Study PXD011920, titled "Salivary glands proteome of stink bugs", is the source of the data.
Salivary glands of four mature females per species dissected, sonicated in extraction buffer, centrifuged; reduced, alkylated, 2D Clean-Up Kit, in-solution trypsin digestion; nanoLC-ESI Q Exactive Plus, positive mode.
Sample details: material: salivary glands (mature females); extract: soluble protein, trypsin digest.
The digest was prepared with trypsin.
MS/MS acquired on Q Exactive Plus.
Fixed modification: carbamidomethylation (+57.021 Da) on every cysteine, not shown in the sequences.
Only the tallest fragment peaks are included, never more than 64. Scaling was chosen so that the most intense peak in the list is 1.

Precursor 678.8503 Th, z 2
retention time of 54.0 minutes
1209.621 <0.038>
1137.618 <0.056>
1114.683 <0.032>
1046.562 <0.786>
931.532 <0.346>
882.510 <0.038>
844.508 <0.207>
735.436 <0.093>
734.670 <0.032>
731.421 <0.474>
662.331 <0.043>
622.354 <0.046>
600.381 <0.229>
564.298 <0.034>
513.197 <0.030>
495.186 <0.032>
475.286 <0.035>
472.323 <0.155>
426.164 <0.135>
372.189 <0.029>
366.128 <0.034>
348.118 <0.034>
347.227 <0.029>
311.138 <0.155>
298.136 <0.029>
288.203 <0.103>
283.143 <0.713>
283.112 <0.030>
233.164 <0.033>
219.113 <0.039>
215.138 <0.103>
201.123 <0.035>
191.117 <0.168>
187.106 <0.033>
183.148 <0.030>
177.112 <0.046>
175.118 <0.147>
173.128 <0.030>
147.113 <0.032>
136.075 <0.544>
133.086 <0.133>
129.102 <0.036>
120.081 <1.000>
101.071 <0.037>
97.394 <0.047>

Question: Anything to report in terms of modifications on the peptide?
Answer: No.

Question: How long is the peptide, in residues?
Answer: 11 residues in total.

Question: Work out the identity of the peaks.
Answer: y1 +R at 175.118 | y2 +L at 288.203 | y4 +AI at 472.323 | y5 +Q at 600.381 | y6 +M at 731.421 | y7 +L at 844.508 | y8 +S at 931.532 | y9 +D at 1046.562 | y10 +Y at 1209.621 | b2 +FY at 311.138 | b3 +D at 426.164 | b4 +S at 513.197 | b4-H2O at 495.186 | a2 at 283.143 | int(SL-CO) at 173.128 | int(SL) at 201.123 | int(YDS-H2O) at 348.118 | int(YDS) at 366.128 | imm(Q) at 101.071 | imm(F) at 120.081 | imm(Y) at 136.075

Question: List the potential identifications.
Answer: FYDSLMQAILR, probability 99%

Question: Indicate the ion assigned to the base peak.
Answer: Identity of m/z 120.081: imm(F) - the immonium ion of phenylalanine.

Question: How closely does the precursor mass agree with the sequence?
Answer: Theoretical m/z = 678.8527, thus error = -3.5 ppm.

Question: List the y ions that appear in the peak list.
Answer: y1, y2, y4, y5, y6, y7, y8, y9 and y10.

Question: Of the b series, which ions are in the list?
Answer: b2, b3 and b4.